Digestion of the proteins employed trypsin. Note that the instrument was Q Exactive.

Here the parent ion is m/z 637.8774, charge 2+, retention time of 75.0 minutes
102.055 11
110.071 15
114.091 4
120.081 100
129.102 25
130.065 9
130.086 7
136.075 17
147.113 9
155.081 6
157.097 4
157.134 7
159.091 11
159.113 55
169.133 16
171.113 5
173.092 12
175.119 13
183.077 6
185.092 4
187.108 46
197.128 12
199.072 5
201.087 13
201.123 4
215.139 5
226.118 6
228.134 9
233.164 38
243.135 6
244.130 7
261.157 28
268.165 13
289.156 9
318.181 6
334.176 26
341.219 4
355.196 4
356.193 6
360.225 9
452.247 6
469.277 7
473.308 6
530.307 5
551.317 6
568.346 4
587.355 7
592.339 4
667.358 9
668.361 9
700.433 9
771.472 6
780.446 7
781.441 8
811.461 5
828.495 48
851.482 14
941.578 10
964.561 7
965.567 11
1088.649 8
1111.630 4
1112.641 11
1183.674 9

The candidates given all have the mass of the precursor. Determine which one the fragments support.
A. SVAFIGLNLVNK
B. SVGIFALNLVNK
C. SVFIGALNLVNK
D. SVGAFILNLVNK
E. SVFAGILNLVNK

Final answer: C, SVFIGALNLVNK.

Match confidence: 99%
Peak assignments: 120.081 (imm. F) | 129.102 (y1-H2O) | 130.086 (y1-NH3) | 147.113 (y1) | 159.113 (a2) | 171.113 (internal IG) | 187.108 (b2) | 228.134 (internal LN) | 244.130 (y2-NH3) | 261.157 (y2) | 318.181 (internal FIG) | 334.176 (b3) | 341.219 (internal LNL) | 356.193 (internal GALN) | 360.225 (y3) | 473.308 (y4) | 587.355 (y5) | 700.433 (y6) | 771.472 (y7) | 811.461 (y8-NH3) | 828.495 (y8) | 941.578 (y9) | 1088.649 (y10)
Probably mixed in: EAIESPVAFLALHNQIR (3+), giving 175.119 (y1) | 201.087 (b2) | 530.307 (y4) | 780.446 (y6) | 851.482 (y7) | 1111.630 (y9)